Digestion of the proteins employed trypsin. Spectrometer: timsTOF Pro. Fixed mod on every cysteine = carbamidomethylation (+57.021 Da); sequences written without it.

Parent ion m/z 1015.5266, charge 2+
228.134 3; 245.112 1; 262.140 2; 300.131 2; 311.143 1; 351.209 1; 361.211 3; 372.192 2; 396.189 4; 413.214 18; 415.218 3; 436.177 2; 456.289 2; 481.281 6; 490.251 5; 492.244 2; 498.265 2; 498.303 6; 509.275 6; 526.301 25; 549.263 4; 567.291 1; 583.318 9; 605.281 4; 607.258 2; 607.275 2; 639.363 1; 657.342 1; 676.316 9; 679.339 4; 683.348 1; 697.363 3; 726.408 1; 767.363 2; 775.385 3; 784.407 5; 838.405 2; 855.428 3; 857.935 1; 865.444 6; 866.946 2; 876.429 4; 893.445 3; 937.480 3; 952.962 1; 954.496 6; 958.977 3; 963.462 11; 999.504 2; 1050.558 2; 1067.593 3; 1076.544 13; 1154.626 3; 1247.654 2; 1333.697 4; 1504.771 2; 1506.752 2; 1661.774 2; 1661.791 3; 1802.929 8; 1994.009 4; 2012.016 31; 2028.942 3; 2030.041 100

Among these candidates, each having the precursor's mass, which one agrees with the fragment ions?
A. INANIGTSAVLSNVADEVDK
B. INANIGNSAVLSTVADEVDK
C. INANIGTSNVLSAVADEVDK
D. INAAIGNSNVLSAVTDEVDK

B.

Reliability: very high
Interpreted peaks: 228.134 -> b2; 245.112 -> y2-NH3; 262.140 -> y2; 300.131 -> internal NAN; 361.211 -> y3; 396.189 -> b4-NH3; 413.214 -> b4; 490.251 -> y4; 498.303 -> a5; 509.275 -> b5-NH3; 526.301 -> b5; 583.318 -> b6; 605.281 -> y5; 676.316 -> y6; 679.339 -> b7-H2O; 697.363 -> b7; 767.363 -> b8-NH3; 775.385 -> y7; 784.407 -> b8; 838.405 -> b9-NH3; 855.428 -> b9; 857.935 -> y17-NH3++; 876.429 -> y8; 893.445 -> y18-NH3++; 937.480 -> b10-NH3; 954.496 -> b10; 958.977 -> y19++; 963.462 -> y9; 1050.558 -> b11-NH3; 1067.593 -> b11; 1076.544 -> y10; 1154.626 -> b12; 1333.697 -> y13; 1504.771 -> y15; 1802.929 -> y18; 2030.041 -> parent